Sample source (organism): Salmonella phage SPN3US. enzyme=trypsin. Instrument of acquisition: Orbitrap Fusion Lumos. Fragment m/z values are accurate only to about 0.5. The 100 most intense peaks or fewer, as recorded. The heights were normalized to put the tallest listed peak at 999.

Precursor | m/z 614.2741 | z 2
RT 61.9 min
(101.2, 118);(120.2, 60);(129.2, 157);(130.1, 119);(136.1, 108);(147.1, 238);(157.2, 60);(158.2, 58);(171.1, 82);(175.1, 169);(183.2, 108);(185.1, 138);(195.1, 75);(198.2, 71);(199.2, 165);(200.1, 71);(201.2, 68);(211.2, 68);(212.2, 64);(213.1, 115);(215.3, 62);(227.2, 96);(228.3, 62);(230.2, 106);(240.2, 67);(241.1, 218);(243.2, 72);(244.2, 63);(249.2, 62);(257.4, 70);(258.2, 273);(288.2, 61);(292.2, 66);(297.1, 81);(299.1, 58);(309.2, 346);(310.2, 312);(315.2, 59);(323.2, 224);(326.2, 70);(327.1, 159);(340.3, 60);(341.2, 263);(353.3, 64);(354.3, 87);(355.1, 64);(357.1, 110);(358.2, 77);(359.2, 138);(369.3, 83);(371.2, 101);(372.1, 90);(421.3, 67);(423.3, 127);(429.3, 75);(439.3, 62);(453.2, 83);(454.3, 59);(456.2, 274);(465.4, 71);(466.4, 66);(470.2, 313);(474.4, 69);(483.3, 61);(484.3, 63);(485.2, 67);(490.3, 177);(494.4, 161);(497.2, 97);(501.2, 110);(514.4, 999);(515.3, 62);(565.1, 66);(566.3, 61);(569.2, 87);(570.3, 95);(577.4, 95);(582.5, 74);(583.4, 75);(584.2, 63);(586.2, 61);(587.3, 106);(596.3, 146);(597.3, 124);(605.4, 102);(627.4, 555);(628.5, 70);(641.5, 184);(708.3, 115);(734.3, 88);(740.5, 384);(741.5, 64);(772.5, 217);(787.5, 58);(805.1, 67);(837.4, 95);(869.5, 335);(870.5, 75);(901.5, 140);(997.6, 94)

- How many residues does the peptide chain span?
  A total of 10 residues.

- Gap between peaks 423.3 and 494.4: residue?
  With a residue mass of 71.0, alanine (A) matches the gap of 71.1.

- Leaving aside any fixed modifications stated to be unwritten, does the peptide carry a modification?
  Yes, namely cyclisation to pyroglutamate on the N-terminus and oxidation on M6.

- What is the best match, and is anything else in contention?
  (-17.03)-QSQEMM(+15.99)ALYK - 0.98

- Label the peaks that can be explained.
  129.2 [y1-H2O]; 136.1 [imm Y]; 147.1 [y1]; 171.1 [a2]; 199.2 [b2]; 292.2 [y2-H2O]; 299.1 [a3]; 309.2 [b3-H2O]; 327.1 [b3]; 423.3 [y3]; 439.3 [b4-NH3]; 456.2 [b4]; 494.4 [y4]; 569.2 [b5-H2O]; 570.3 [b5-NH3]; 587.3 [b5]; 605.4 [precursor-H2O++]; 641.5 [y5]; 734.3 [b6]; 772.5 [y6]; 901.5 [y7]

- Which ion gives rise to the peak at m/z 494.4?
  Peak m/z 494.4 -> y4: the last 4 residues (ALYK), charge 1+.